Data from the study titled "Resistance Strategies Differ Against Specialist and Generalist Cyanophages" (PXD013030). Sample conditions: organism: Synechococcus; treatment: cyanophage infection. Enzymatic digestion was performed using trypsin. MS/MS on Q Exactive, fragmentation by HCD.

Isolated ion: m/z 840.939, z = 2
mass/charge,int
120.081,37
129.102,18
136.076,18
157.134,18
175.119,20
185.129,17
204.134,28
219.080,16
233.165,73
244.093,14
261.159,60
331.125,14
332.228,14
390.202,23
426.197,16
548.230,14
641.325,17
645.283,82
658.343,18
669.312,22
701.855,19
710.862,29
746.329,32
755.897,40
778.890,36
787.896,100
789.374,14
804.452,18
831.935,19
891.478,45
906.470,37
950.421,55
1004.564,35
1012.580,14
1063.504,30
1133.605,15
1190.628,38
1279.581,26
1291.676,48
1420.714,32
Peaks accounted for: y2 +K[Carbamidomethyl]K = 332.23, y6 = 804.45, y7 +S = 891.48, y8 +L = 1004.56, y9 +E = 1133.61, y10 +G = 1190.63, y11 +T = 1291.68, y12 +E = 1420.71, y12++ = 710.86, b2 +FL = 261.16, b3 +E = 390.20, y1-H2O = 129.10, y12-H2O++ = 701.86, a2 = 233.17, p-H2O++ = 831.94, Imm-F = 120.08
Hits:
1) FLETGELSTEELK[Carbamidomethyl]K	0.60
2) FLETGELSTEELKK[Carbamidomethyl]	0.10
Localization is not certain.